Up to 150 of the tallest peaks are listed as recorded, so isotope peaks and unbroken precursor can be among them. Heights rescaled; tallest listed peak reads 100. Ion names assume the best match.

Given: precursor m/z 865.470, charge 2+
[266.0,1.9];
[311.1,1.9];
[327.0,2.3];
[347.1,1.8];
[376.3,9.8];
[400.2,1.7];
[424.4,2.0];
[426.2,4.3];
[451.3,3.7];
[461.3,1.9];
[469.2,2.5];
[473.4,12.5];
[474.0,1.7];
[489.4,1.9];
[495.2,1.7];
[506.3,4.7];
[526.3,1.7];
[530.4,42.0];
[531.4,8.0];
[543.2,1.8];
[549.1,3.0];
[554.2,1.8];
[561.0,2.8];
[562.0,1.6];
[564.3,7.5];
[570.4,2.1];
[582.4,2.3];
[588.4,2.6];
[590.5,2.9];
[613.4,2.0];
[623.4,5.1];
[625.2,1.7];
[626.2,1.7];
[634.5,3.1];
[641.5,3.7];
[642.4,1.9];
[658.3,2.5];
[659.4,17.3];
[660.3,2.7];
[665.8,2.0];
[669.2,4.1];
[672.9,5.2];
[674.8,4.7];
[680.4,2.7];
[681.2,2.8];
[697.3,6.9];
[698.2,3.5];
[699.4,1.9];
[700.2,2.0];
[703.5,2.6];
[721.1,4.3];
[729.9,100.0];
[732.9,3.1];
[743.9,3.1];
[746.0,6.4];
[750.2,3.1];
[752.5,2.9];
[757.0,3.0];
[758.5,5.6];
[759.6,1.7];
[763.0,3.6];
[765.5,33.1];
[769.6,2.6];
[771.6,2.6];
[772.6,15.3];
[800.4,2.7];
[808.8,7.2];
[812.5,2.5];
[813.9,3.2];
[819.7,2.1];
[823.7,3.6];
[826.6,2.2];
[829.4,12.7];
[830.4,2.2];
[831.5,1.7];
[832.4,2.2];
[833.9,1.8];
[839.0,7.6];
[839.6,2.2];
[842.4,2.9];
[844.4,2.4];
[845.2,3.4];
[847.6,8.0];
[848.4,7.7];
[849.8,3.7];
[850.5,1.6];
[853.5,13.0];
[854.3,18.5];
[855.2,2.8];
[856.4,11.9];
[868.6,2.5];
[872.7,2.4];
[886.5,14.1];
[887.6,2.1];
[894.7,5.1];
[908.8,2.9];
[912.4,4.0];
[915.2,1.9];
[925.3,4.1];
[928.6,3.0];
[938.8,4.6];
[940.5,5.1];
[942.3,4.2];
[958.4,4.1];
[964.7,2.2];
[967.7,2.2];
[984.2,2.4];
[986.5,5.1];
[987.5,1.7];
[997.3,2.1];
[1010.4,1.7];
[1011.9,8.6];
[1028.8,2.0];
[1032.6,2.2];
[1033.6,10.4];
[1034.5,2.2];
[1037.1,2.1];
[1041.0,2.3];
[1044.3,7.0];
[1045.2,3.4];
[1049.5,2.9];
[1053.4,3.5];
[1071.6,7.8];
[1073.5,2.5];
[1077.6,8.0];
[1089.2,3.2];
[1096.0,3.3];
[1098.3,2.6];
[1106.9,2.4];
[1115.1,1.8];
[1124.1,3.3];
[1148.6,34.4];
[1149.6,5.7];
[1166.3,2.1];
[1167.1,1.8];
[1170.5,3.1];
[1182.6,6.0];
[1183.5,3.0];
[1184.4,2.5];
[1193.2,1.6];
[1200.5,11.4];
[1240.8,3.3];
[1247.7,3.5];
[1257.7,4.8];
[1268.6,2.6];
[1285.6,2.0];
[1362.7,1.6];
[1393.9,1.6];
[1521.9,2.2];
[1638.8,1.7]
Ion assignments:
376.3  y(1)
473.4  y(2)
530.4  y(3)
531.4  y(3) 13C
564.3  b(6)-H2O
582.4  b(6)
641.5  y(4)-H2O
659.4  y(4)
660.3  y(4) 13C
680.4  b(7)-NH3
697.3  b(7)
698.2  b(7) 13C
729.9  y(11)++
765.5  y(12)++
772.6  y(5)
844.4  b(8)
856.4  p-H2O++
868.6  y(6)-H2O
886.5  y(6)
887.6  y(6) 13C
940.5  b(9)-H2O
1033.6  y(7)
1034.5  y(7) 13C
1071.6  b(10)
1148.6  y(8)
1149.6  y(8) 13C
1182.6  b(11)-H2O
1200.5  b(11)
1247.7  y(9)
1257.7  b(12)
Proposed sequence: ISAPNVDFNLEGPK[+229.1629], probability 99%
Modified residues: a TMT 6/10/11-plex tag on K14
Chemical formula: C75[13C]4H125N18[15N]O24
Monoisotopic mass: 1728.9249 Da
Explained intensity: 50%
Observed mass: 1728.925 Da

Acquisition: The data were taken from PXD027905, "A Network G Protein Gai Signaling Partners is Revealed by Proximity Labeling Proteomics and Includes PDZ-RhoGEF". The sample was sourced from Homo sapiens. Digest: trypsin. Precursors were fragmented using CID; instrument: Orbitrap Fusion. Expect fragment mass errors of up to 0.5 m/z.